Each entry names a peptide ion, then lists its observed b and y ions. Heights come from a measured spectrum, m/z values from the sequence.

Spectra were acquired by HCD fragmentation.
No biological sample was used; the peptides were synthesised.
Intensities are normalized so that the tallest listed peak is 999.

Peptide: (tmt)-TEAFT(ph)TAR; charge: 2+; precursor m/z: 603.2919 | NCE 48
175.119 999 = y1,
246.156 140 = y2,
331.218 240 = b1,
338.147 20 = y5^2,
347.204 130 = y3,
460.260 769 = b2,
531.298 699 = b3,
678.366 170 = b4

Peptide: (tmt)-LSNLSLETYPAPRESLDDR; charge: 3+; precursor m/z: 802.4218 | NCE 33
175.119 420 = y1,
290.146 999 = y2,
343.254 100 = b1,
430.286 30 = b2,
494.246 20 = y8^2,
544.329 70 = b3,
578.291 40 = y10^2,
605.289 30 = y5,
657.413 60 = b4,
659.823 20 = y11^2,
710.347 120 = y12^2,
734.332 10 = y6,
744.445 80 = b5,
831.410 10 = y14^2,
836.467 10 = b13^2,
857.529 50 = b6,
874.926 30 = y15^2,
900.988 10 = b14^2,
931.468 10 = y16^2,
986.572 80 = b7,
988.490 20 = y17^2,
1032.006 70 = y18^2,
1058.560 470 = b17^2,
1087.620 40 = b8,
1116.073 140 = b18^2,
1250.683 20 = b9

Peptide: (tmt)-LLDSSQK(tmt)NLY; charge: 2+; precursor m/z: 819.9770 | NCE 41
343.254 659 = b1,
456.338 260 = b2,
571.365 999 = b3,
615.877 170 = b7^2,
658.397 250 = b4,
672.898 280 = b8^2,
729.440 60 = b9^2,
745.429 180 = b5,
766.466 190 = y4,
873.488 200 = b6,
894.525 70 = y5,
981.557 80 = y6,
1068.589 210 = y7,
1183.616 100 = y8,
1296.700 110 = y9

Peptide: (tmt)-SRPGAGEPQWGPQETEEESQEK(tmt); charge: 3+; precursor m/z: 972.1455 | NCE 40
317.202 140 = b1,
376.276 999 = y1,
378.222 110 = b6^2,
442.743 430 = b7^2,
473.303 330 = b2,
491.269 360 = b8^2,
505.318 549 = y2,
555.299 819 = b9^2,
633.377 390 = y3,
648.338 250 = b10^2,
676.849 629 = b11^2,
698.415 80 = b5,
720.409 859 = y4,
725.375 130 = b12^2,
755.436 130 = b6,
789.405 230 = b13^2,
849.452 589 = y5,
853.926 200 = b14^2,
884.479 909 = b7,
904.450 70 = b15^2,
978.494 430 = y6,
981.531 120 = b8,
1033.492 60 = b17^2,
1107.537 390 = y7,
1109.590 769 = b9,
1208.584 460 = y8,
1295.669 190 = b10,
1337.627 220 = y9,
1352.691 350 = b11,
1619.760 60 = y12

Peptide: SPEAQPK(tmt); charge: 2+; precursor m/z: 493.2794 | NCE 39
185.092 210 = b2,
314.135 210 = b3,
376.276 270 = y1,
385.172 90 = b4,
473.328 999 = y2,
601.387 50 = y3,
672.424 100 = y4,
801.467 40 = y5

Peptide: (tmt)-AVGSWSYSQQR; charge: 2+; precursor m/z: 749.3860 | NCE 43
175.119 739 = y1,
301.207 999 = b1,
303.178 140 = y2,
400.276 270 = b2,
457.297 200 = b3,
518.268 100 = y4,
544.329 440 = b4,
730.409 230 = b5,
768.363 80 = y6,
817.441 350 = b6,
980.504 80 = b7,
1098.496 150 = y9,
1197.565 120 = y10,
1323.653 90 = b10

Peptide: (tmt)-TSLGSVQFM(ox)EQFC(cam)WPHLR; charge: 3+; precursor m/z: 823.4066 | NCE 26
175.119 150 = y1,
261.661 20 = y4^2,
288.203 90 = y2,
354.701 30 = y5^2,
418.250 20 = b2,
425.262 100 = y3,
434.716 50 = y6^2,
508.250 60 = y7^2,
522.315 999 = y4,
531.334 60 = b3,
572.279 20 = y8^2,
588.355 50 = b4,
636.801 50 = y9^2,
675.387 320 = b5,
708.394 330 = y5,
710.318 40 = y10^2,
774.456 509 = b6,
783.853 160 = y11^2,
847.882 80 = y12^2,
868.425 460 = y6,
897.416 20 = y13^2,
902.514 799 = b7,
1015.493 470 = y7,
1049.583 350 = b8,
1091.008 130 = b16^2,
1143.552 180 = y8,
1147.550 110 = b17^2,
1196.618 150 = b9,
1272.594 250 = y9,
1325.661 120 = b10,
1419.630 100 = y10,
1453.719 70 = b11,
1566.698 90 = y11

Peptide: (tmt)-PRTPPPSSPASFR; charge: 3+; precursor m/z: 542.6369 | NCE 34
175.119 428 = y1,
242.166 214 = b2^2,
289.158 285 = y5^2,
292.690 357 = b3^2,
341.216 143 = b4^2,
389.742 999 = b5^2,
409.219 71 = y3,
438.269 214 = b6^2,
473.243 285 = y9^2,
480.257 143 = y4,
481.785 285 = b7^2,
521.769 357 = y10^2,
525.301 500 = b8^2,
577.309 500 = y5,
609.346 214 = b10^2,
652.862 285 = b11^2,
664.341 214 = y6,
726.396 143 = b12^2,
751.373 285 = y7,
848.426 500 = y8,
945.479 143 = y9,
1042.532 214 = y10

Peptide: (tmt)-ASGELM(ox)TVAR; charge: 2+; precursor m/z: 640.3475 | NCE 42
175.119 919 = y1,
246.156 110 = y2,
301.207 330 = b1,
345.224 310 = y3,
388.239 130 = b2,
445.261 140 = b3,
446.272 200 = y4,
574.303 999 = b4,
687.387 669 = b5,
834.423 80 = b6,
935.471 70 = b7

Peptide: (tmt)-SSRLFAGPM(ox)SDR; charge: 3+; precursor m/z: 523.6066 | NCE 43
175.119 999 = y1,
280.671 333 = b3^2,
290.146 141 = y2,
311.137 30 = y5^2,
317.202 71 = b1,
337.213 40 = b4^2,
339.647 20 = y6^2,
375.166 20 = y7^2,
377.178 151 = y3,
404.234 81 = b2,
410.748 81 = b5^2,
446.266 61 = b6^2,
474.777 474 = b7^2,
523.303 121 = b8^2,
524.213 10 = y4,
560.335 40 = b3,
596.821 10 = b9^2,
678.288 20 = y6,
749.325 20 = y7,
948.546 30 = b7

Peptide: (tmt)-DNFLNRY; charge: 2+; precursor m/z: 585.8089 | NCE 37
182.081 160 = y1,
338.182 80 = y2,
345.197 430 = b1,
452.225 50 = y3,
459.240 470 = b2,
495.272 260 = b6^2,
606.308 999 = b3,
712.378 110 = y5,
719.393 519 = b4,
826.421 909 = y6,
833.435 360 = b5

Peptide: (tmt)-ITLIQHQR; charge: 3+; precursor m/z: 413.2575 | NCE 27
175.119 210 = y1,
220.622 160 = y3^2,
284.651 20 = y4^2,
303.178 190 = y2,
341.193 100 = y5^2,
343.254 70 = b1,
440.236 589 = y3,
444.302 370 = b2,
448.259 10 = y7^2,
468.297 30 = b6^2,
532.327 20 = b7^2,
557.386 999 = b3,
568.295 639 = y4,
670.470 270 = b4,
681.379 90 = y5,
798.529 90 = b5

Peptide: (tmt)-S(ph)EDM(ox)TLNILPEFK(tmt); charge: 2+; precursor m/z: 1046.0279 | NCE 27
376.276 190 = y1,
397.169 100 = b1,
523.344 190 = y2,
526.211 30 = b2,
641.238 210 = b3,
749.440 999 = y4,
788.273 60 = b4,
862.524 300 = y5,
975.608 90 = y6,
1002.405 30 = b6,
1089.651 110 = y7,
1116.448 60 = b7,
1202.735 40 = y8,
1229.532 100 = b8,
1303.782 20 = y9,
1342.616 210 = b9,
1450.818 50 = y10

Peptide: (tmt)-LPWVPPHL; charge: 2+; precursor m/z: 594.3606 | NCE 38
269.161 410 = y2,
343.254 649 = b1,
366.214 290 = y3,
440.307 80 = b2,
463.266 709 = y4,
562.335 20 = y5,
626.386 749 = b3,
725.455 999 = b4,
845.467 10 = y7